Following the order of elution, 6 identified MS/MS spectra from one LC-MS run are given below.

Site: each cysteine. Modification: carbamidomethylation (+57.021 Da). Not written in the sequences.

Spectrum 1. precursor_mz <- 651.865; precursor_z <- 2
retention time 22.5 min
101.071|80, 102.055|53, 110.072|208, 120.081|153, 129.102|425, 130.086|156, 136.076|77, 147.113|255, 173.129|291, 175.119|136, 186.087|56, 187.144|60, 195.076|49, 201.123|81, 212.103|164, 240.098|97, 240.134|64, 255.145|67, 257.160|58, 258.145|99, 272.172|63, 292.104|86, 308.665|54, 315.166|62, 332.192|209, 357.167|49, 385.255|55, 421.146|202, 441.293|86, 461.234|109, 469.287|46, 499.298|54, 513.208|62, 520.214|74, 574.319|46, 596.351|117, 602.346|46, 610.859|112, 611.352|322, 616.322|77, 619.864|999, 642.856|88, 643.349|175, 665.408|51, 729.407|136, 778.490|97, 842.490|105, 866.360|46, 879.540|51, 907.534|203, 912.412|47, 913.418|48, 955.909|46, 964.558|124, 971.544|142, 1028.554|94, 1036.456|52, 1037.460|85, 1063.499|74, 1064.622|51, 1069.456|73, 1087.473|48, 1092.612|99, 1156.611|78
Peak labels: 147.11: y1, 332.19: y3, 461.23: y4, 574.32: y5, 469.29: b4, 616.32: b5, 308.67: b5²⁺, 729.41: b6, 842.49: b7, 1028.55: b9, 1156.61: b10, 129.10: y1-H2O, 130.09: y1-NH3, 257.16: y2-H2O, 258.15: y2-NH3, 315.17: y3-NH3, 665.41: b6-CH4SO, 778.49: b7-CH4SO, 907.53: b8-CH4SO, 964.56: b9-CH4SO, 1092.61: b10-CH4SO, 101.07: a1, 441.29: a4, 619.86: precursor-CH4SO²⁺, 642.86: precursor-H2O²⁺, 643.35: precursor-NH3²⁺, 102.06: imm E
Suggested sequence: QRAIM[Oxidation]LLEGQK
Estimated probability: 0.99

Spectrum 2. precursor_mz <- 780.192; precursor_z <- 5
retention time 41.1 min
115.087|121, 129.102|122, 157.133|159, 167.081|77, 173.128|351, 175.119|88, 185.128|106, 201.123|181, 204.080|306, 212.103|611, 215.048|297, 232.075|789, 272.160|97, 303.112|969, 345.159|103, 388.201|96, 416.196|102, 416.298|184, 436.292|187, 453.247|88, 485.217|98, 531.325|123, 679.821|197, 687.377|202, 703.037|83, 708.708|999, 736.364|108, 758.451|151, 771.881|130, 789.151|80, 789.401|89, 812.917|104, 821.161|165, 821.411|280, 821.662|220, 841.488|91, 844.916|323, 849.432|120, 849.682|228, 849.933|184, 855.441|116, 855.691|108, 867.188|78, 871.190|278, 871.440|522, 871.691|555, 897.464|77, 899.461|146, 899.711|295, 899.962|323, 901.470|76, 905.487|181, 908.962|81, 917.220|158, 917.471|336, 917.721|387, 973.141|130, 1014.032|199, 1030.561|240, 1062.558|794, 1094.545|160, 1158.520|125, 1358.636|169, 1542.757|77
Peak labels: 175.12: y1, 416.30: y3, 531.33: y4, 758.45: y6, 905.49: y7, 453.25: y7²⁺, 844.92: y15²⁺, 908.96: y16²⁺, 1014.03: y18²⁺, 1062.56: y19²⁺, 708.71: y19³⁺, 1094.55: y29³⁺, 232.08: b2, 303.11: b3, 416.20: b4, 841.49: y7-CH4SO, 812.92: y15-CH4SO²⁺, 899.96: y16-H2O²⁺, 1030.56: y19-CH4SO²⁺, 485.22: b5-H2O, 204.08: a2, 388.20: a4, 157.13: int. AL-CO, 173.13: int. LS-CO, 185.13: int. AL, 201.12: int. LS, 212.10: int. PN, 272.16: int. ALS, 345.16: int. CAL, 436.29: int. PPIK
Suggested sequence: ACALSIEESCRPGDKVPPIKPNAGEESVM[Oxidation]NLDKLR
Estimated probability: 0.90

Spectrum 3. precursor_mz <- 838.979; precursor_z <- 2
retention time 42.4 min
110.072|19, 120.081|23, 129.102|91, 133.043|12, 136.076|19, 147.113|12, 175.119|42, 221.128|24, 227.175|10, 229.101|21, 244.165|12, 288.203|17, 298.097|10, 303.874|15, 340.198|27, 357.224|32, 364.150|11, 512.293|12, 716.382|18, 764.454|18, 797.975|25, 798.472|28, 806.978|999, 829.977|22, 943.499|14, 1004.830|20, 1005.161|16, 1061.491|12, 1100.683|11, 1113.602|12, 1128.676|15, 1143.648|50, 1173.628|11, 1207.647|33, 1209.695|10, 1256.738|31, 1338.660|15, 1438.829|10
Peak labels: 175.12: y1, 1207.65: y10, 357.22: b3, 1128.68: b10, 1256.74: b11, 1143.65: y10-CH4SO, 340.20: b3-NH3, 1100.68: a10, 806.98: precursor-CH4SO²⁺, 829.98: precursor-H2O²⁺, 136.08: imm Y
Suggested sequence: ISRLPAYLTIQM[Oxidation]VR
Estimated probability: 0.90

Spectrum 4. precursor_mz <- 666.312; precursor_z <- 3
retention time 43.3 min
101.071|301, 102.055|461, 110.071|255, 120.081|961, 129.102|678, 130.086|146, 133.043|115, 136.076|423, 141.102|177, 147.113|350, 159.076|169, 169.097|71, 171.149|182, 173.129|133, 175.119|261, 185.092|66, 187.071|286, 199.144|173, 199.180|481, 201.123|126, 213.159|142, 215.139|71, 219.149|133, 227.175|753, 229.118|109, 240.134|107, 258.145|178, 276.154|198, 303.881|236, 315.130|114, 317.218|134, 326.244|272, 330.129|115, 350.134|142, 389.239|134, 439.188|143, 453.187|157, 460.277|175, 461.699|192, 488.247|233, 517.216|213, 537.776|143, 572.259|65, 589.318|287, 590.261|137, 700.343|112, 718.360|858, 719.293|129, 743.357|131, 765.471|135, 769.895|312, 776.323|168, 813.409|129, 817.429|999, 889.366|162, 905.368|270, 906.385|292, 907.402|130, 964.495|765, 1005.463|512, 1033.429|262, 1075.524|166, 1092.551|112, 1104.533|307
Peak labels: 147.11: y1, 276.15: y2, 389.24: y3, 460.28: y4, 589.32: y5, 718.36: y6, 817.43: y7, 964.50: y8, 1092.55: y9, 590.26: b5, 776.32: b7, 905.37: b8, 453.19: b8²⁺, 1033.43: b9, 517.22: b9²⁺, 129.10: y1-H2O, 130.09: y1-NH3, 258.15: y2-H2O, 700.34: y6-H2O, 1075.52: y9-NH3, 537.78: y9-H2O²⁺, 159.08: int. EG-CO, 187.07: int. EG, 201.12: int. VE-CO, 229.12: int. VE, 315.13: int. GEQ, 330.13: int. EAE, 101.07: imm Q, 102.06: imm E, 120.08: imm F
Suggested sequence: M[Oxidation]NKEAEGEQFVEEALEK
Estimated probability: 0.99

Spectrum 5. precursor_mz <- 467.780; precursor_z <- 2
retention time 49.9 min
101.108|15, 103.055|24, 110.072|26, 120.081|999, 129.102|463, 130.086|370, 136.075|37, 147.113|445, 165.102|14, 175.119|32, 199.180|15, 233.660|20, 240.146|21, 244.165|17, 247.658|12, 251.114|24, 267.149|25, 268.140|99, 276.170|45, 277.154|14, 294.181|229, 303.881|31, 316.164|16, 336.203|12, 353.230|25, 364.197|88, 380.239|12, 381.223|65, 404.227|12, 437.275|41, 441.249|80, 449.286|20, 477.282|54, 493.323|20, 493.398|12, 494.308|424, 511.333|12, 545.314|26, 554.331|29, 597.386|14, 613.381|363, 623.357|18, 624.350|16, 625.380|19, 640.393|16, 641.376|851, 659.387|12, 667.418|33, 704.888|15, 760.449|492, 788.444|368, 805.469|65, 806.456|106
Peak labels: 147.11: y1, 294.18: y2, 441.25: y3, 554.33: y4, 667.42: y5, 268.14: b2, 381.22: b3, 494.31: b4, 247.66: b4²⁺, 641.38: b5, 788.44: b6, 129.10: y1-H2O, 130.09: y1-NH3, 276.17: y2-H2O, 277.15: y2-NH3, 251.11: b2-NH3, 364.20: b3-NH3, 477.28: b4-NH3, 624.35: b5-NH3, 240.15: a2, 353.23: a3, 613.38: a5, 760.45: a6, 101.11: imm K, 120.08: imm F
Suggested sequence: [Gln->pyro-Glu]-QRLLFFK
Estimated probability: 0.99

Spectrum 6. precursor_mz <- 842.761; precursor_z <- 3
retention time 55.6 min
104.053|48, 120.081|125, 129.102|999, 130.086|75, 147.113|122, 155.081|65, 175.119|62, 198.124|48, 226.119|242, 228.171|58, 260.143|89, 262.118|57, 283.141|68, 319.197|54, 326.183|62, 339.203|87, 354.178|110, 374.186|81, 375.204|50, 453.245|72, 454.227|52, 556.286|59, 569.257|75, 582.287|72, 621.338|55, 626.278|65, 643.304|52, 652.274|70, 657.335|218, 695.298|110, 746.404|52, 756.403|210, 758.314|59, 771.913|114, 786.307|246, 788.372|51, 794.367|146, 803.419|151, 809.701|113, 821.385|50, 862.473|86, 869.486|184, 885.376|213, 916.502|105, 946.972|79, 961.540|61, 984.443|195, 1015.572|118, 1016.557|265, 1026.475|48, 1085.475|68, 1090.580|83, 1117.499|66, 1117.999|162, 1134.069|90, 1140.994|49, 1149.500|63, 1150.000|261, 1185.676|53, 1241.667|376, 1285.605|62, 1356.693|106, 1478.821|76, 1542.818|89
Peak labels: 175.12: y1, 556.29: y4, 657.34: y5, 756.40: y6, 869.49: y7, 1016.56: y8, 1241.67: y10, 621.34: y10²⁺, 1356.69: y11, 946.97: y15²⁺, 1134.07: y18²⁺, 260.14: b2, 374.19: b3, 1285.61: b10, 643.30: b10²⁺, 375.20: int. NFI, 104.05: imm M, 120.08: imm F
Suggested sequence: MKNFITCFKDPQFLVTFFSR
Estimated probability: 0.99

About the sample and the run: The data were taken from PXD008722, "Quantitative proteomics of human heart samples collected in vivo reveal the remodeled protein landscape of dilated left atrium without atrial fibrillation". The sample was prepared from Homo sapiens. The sample: material: right atrium biopsy; clinical group: mitral valve regurgitation; fraction: 7. Proteolysis: trypsin. MS instrument: Q Exactive | fragmentation: HCD.